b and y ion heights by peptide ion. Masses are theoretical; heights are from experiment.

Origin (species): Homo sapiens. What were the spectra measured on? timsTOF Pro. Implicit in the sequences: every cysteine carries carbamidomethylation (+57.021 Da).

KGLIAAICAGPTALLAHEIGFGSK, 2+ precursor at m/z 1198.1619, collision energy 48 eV
[412.292 53] b4
[483.329 65] b5
[495.256 100] y5
[554.366 53] b6
[608.340 55] y6
[667.450 67] b7
[737.383 18] y7
[827.481 69] b8
[874.442 85] y8
[898.518 20] b9
[945.479 18] y9
[955.539 40] b10
[1058.563 93] y10
[1224.677 67] b13
[1497.806 45] y15

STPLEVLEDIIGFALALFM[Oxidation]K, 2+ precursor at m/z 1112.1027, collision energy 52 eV
[399.224 80] b4
[441.217 49] y3
[528.266 85] b5
[554.301 55] y4
[625.338 45] y5
[627.335 60] b6
[738.422 38] y6
[740.419 45] b7
[809.459 42] y7
[956.527 100] y8
[984.488 24] b9
[1013.549 62] y9
[1097.573 49] b10
[1126.633 87] y10
[1210.656 18] b11
[1239.717 71] y11
[1354.744 20] y12
[1598.868 18] b15

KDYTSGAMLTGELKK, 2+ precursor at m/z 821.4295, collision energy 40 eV
[275.208 56] y2
[388.292 39] y3
[407.193 10] b3
[508.240 71] b4
[517.334 50] y4
[574.356 100] y5
[595.272 12] b5
[652.294 28] b6
[675.404 25] y6
[723.331 25] b7
[788.488 13] y7
[854.371 50] b8
[919.528 25] y8
[967.455 28] b9
[990.565 69] y9
[1047.587 12] y10
[1134.619 39] y11
[1235.666 44] y12
[1367.651 36] b13
[1398.730 36] y13

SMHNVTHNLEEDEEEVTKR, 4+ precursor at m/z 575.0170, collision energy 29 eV
[303.214 42] y2
[356.139 10] b3
[381.211 67] y6^2
[404.182 61] b7^2
[404.262 45] y3
[445.733 100] y7^2
[461.203 72] b8^2
[470.182 25] b4
[503.246 40] y8^2
[503.330 52] y4
[517.745 45] b9^2
[569.250 9] b5
[582.267 23] b10^2
[632.289 96] y10^2
[632.373 22] y5
[646.788 46] b11^2
[670.298 9] b6
[688.831 43] y11^2
[704.302 56] b12^2
[761.415 52] y6
[768.823 43] b13^2
[807.357 25] b7
[814.382 47] y13^2
[833.344 51] b14^2
[864.905 39] y14^2
[890.458 19] y7
[897.865 10] b15^2
[921.400 10] b8
[1005.485 37] y8
[1134.527 20] y9

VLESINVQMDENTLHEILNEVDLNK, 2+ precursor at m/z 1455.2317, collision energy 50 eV
[261.156 21] y2
[374.240 40] y3
[489.267 100] y4
[588.335 42] y5
[656.361 85] b6
[717.378 58] y6
[755.430 85] b7
[831.421 23] y7
[1129.556 81] b10
[1323.690 54] y11

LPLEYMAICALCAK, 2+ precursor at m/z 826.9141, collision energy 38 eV
[218.150 22] y2
[324.228 22] b3
[378.181 44] y3
[453.271 100] b4
[491.265 11] y4
[562.302 50] y5
[616.334 48] b5
[722.332 53] y6
[747.375 34] b6
[818.412 22] b7
[835.416 52] y7
[906.454 54] y8
[931.496 9] b8
[1037.494 38] y9
[1091.526 38] b9
[1200.557 53] y10
[1275.648 9] b11
[1442.684 21] y12

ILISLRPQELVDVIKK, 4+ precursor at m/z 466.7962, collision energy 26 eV
[275.208 38] y2
[388.292 38] y3
[487.360 60] y4
[602.387 64] y5
[701.456 28] y6
[719.443 14] y12^2
[762.959 100] y13^2
[814.540 15] y7
[819.501 21] y14^2

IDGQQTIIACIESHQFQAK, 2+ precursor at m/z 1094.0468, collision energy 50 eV
[346.208 45] y3
[414.198 60] b4
[493.277 91] y4
[542.257 99] b5
[621.336 59] y5
[643.305 87] b6
[756.389 100] b7
[758.394 80] y6
[845.426 63] y7
[869.473 51] b8
[940.510 81] b9
[974.469 57] y8
[1087.553 51] y9
[1100.541 64] b10
[1213.625 29] b11
[1247.584 33] y10
[1318.621 60] y11
[1431.705 47] y12

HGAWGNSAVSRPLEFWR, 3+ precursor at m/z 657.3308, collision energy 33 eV
[452.204 38] b4
[508.267 19] y3
[509.226 42] b5
[667.342 53] b13^2
[759.894 100] y13^2
[781.338 38] b8
[847.446 45] y6
[888.452 94] y15^2
[898.437 19] b16^2
[916.963 70] y16^2

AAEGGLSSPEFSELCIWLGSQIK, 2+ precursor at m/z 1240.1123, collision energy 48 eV
[260.197 21] y2
[386.167 53] b5
[475.287 67] y4
[499.251 100] b6
[532.309 62] y5
[586.283 53] b7
[645.393 21] y6
[673.315 77] b8
[831.472 48] y7
[899.411 12] b10
[944.556 51] y8
[1046.479 18] b11
[1104.587 10] y9
[1217.671 45] y10
[1262.554 55] b13
[1346.714 34] y11
[1433.746 19] y12
[1580.814 20] y13

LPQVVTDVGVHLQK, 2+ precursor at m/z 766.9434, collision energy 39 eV
[339.203 12] b3
[388.255 12] y3
[438.271 41] b4
[525.314 90] y4
[537.340 100] b5
[624.383 53] y5
[638.387 64] b6
[681.404 41] y6
[753.414 59] b7
[780.473 14] y7
[852.483 14] b8
[996.547 40] y9
[1008.572 33] b10
[1095.616 59] y10
[1194.684 51] y11

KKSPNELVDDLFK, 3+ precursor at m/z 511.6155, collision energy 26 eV
[294.181 67] y2
[342.687 80] b6^2
[344.229 78] b3
[368.697 48] y6^2
[399.229 67] b7^2
[407.265 40] y3
[441.282 26] b4
[506.277 57] b9^2
[522.292 100] y4
[555.325 45] b5
[563.791 31] b10^2
[595.309 48] y10^2
[637.319 75] y5
[684.367 83] b6
[693.867 48] b12^2
[702.872 10] y12^2
[736.388 92] y6
[797.452 49] b7
[849.472 56] y7
[978.514 50] y8
[1092.557 34] y9
[1276.642 10] y11